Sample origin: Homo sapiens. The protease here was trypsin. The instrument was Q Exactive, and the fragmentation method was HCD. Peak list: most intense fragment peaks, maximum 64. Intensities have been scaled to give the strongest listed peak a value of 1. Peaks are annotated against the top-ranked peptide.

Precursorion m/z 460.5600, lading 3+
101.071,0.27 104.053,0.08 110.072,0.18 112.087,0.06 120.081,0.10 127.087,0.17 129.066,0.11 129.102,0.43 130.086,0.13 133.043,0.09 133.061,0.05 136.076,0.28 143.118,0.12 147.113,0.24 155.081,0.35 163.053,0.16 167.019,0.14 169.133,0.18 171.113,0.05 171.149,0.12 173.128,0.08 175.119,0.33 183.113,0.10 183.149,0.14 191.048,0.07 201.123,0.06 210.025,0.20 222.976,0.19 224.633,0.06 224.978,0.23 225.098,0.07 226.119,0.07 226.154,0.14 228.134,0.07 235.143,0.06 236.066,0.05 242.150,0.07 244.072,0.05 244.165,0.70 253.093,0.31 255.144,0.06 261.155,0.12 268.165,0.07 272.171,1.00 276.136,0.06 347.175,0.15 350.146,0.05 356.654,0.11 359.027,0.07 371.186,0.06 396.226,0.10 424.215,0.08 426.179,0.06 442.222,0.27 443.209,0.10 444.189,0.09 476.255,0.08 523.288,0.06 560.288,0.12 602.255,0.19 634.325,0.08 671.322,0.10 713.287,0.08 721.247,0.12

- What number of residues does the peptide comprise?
  Residue count: 12.

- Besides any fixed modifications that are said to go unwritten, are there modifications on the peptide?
  Yes. To report: oxidation on M2.

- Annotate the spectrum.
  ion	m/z
y1+	147.113
y2+	244.165
y3+	347.175
y5+	560.288
b2+	276.136
b4+	476.255
y1-H2O+	129.102
y1-NH3+	130.086
y2-H2O+	226.154
y4-H2O+	443.209
y4-NH3+	444.189
y6-NH3+	671.322
Imm-Q	101.071
Imm-M	104.053

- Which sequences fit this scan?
  KM[Oxidation]TVTDQVNCPK
Chance of being right: 0.99
Also possible: none in contention